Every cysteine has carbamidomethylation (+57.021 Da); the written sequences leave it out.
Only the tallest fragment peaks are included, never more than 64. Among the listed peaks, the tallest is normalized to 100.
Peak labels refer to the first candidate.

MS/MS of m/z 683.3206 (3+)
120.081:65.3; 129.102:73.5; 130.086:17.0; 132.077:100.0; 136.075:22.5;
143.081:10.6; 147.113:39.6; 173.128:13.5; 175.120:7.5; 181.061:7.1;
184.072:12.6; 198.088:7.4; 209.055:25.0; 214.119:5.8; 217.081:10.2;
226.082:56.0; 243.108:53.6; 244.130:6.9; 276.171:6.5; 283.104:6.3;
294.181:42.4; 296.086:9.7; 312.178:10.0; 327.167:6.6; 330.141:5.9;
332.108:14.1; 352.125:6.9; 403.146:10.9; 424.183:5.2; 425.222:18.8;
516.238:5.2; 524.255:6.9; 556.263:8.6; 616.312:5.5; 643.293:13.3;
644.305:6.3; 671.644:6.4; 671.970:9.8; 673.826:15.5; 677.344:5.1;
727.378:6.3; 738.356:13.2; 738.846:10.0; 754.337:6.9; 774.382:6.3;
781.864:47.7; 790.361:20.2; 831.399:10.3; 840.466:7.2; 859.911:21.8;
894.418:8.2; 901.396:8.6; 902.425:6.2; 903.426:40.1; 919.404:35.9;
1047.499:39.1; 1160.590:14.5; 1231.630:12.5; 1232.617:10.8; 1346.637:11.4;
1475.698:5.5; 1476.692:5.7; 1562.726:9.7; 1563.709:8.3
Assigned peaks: 147.113 is y1 +K, 294.181 is y2 +F, 425.222 is y3 +M, 556.263 is y4 +M, 643.293 is y5 +S, 790.361 is y6 +F, 919.404 is y7 +E, 1047.499 is y8 +K, 524.255 is y8++, 1160.590 is y9 +L, 1231.630 is y10 +A, 616.312 is y10++, 1346.637 is y11 +D, 673.826 is y11++, 1475.698 is y12 +E, 738.356 is y12++, 1562.726 is y13 +S, 781.864 is y13++, 831.399 is y14++ +V, 859.911 is y15++ +G, 903.426 is y16++ +S, 243.108 is b2 +NQ, 330.141 is b3 +S, 129.102 is y1-H2O, 130.086 is y1-NH3, 276.171 is y2-H2O, 901.396 is y7-H2O, 894.418 is y16-H2O++, 226.082 is b2-NH3, 217.081 is internal SE, 244.130 is internal SGV, 332.108 is internal SED, 403.146 is internal SEDA, 120.081 is imm F, 1476.692 is y12 isotope
Peptide call: NQSGVSEDALKEFSMMFK (0.99)
Mods: none
Elemental formula: C88H138N22O30S2
Monoisotopic mass: 2046.9391 Da
Precursor error: +0.4 ppm
Matched intensity: 69%
Cleavages seen: 16 of 17
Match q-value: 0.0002
Precursor neutral mass: 2046.940 Da

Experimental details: Protein cleavage by trypsin. Spectra from Q Exactive HF.